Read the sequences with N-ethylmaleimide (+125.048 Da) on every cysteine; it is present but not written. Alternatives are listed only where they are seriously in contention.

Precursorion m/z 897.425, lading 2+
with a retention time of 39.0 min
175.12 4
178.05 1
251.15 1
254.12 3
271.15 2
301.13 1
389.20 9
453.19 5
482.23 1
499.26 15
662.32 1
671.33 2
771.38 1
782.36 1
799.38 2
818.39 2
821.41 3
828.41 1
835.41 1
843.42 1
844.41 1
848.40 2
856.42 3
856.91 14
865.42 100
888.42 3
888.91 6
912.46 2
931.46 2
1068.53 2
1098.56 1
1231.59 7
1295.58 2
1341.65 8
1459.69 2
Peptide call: NRLDYHISVQDM(ox)MR, low, 50%; else NRLDYHISVQDMM(ox)R, low, 45%
From protein: ATP synthase peripheral stalk subunit b, mitochondrial (Atp5pb, P19511)
Residues: 195-208
Neutral mass: 1792.835 Da
Labelled peaks under the best match: 175.12 -> y1; 453.19 -> y3; 1295.58 -> y10; 271.15 -> b2; 499.26 -> b4; 662.32 -> b5; 799.38 -> b6; 912.46 -> b7; 1098.56 -> b9; 1341.65 -> b11; 671.33 -> b11++; 389.20 -> y3-CH4SO; 818.39 -> y7-CH4SO; 931.46 -> y8-CH4SO; 1068.53 -> y9-CH4SO; 1231.59 -> y10-CH4SO; 1459.69 -> y12-CH4SO; 254.12 -> b2-NH3; 482.23 -> b4-NH3; 782.36 -> b6-NH3; 771.38 -> a6; 865.42 -> p-CH4SO++; 888.42 -> p-H2O++; 888.91 -> p-NH3++

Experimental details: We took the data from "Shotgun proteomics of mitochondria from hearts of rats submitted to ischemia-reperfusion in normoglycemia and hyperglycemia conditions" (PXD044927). The sample comes from Rattus norvegicus. Study of how hyperglycemia affects heart sensitivity to ischemia-reperfusion. Isolated rat hearts were perfused ex vivo with normoglycemic or hyperglycemic Krebs-Henseleit buffer and submitted to ischemia-reperfusion, and cardiac mitochondria were analysed by label-free shotgun proteomics. Recorded for this sample: material: cardiac mitochondria; treatment: ex vivo ischemia-reperfusion; medium: hyperglycemic Krebs-Henseleit buffer. The protein sample was treated with trypsin for digestion. MS instrument: Q Exactive HF.